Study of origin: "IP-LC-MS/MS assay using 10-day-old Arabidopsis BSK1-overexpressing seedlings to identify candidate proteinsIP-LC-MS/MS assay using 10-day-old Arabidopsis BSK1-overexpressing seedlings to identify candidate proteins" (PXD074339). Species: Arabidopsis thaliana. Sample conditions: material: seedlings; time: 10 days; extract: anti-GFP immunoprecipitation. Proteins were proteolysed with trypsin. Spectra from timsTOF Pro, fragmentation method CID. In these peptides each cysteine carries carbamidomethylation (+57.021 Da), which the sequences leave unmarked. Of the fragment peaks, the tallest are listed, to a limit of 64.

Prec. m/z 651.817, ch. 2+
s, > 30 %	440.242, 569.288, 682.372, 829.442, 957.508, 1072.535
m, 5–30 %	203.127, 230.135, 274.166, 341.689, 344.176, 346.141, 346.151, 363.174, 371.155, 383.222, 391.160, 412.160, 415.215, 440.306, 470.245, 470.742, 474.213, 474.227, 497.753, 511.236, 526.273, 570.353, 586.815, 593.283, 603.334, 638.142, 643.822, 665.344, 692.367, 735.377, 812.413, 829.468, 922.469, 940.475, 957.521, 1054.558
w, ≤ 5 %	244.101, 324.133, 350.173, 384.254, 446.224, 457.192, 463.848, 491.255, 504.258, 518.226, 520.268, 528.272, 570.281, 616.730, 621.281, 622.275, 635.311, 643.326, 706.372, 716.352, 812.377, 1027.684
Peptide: MVDQFIEGHAR (99%)
PTMs: none
Calculated monoisotopic mass: 1301.6187 Da
Bond coverage: 7 of 10
Observed mass: 1301.619 Da
Residues whose order the peaks leave open: M1-V2, H9-R11
Ion assignments: 383.22 y3, 440.24 y4, 569.29 y5, 682.37 y6, 341.69 y6^2, 829.44 y7, 415.22 y7^2, 957.51 y8, 1072.54 y9, 346.14 b3, 474.21 b4, 621.28 b5, 665.34 y6-NH3, 812.41 y7-NH3, 940.48 y8-NH3, 470.25 y8-H2O^2, 470.74 y8-NH3^2, 716.35 b6-H2O, 203.13 a2, 593.28 a5, 324.13 internal-EGH